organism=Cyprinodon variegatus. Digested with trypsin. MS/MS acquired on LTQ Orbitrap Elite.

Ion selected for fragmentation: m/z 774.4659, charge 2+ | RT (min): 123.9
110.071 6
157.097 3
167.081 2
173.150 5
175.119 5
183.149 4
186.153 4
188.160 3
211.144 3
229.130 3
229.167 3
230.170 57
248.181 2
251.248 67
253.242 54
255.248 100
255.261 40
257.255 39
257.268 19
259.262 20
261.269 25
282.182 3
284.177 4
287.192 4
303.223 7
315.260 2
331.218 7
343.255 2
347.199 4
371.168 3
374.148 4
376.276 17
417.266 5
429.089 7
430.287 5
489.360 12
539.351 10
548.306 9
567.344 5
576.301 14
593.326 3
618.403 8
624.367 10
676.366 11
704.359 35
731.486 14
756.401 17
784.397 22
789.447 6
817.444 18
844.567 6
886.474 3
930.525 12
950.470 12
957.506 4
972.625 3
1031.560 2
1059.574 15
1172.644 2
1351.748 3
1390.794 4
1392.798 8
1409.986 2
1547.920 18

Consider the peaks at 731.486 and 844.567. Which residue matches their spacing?
gap=113.081; residue=leucine or isoleucine (L/I); residue mass=113.084

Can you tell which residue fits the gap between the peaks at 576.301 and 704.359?
With a residue mass of 128.059, glutamine (Q) matches the gap of 128.058.

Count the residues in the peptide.
The peptide has 9 residues.

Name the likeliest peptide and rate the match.
(+229.16)-TNMQILEIK(+229.16)
Confidence in the match: 0.99

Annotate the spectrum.
230.170 = whole tag, 303.223 = a1+, 331.218 = b1+, 374.148 = internal NMQ, 376.276 = y1+, 417.266 = a2+, 489.360 = y2+, 548.306 = a3+, 576.301 = b3+, 618.403 = y3+, 676.366 = a4+, 704.359 = b4+, 731.486 = y4+, 789.447 = a5+, 817.444 = b5+, 844.567 = y5+, 930.525 = b6+, 972.625 = y6+, 1059.574 = b7+, 1172.644 = b8+, 1547.920 = parent+

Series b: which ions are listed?
b1, b3, b4, b5, b6, b7 and b8.

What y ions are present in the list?
y1, y2, y3, y4, y5 and y6.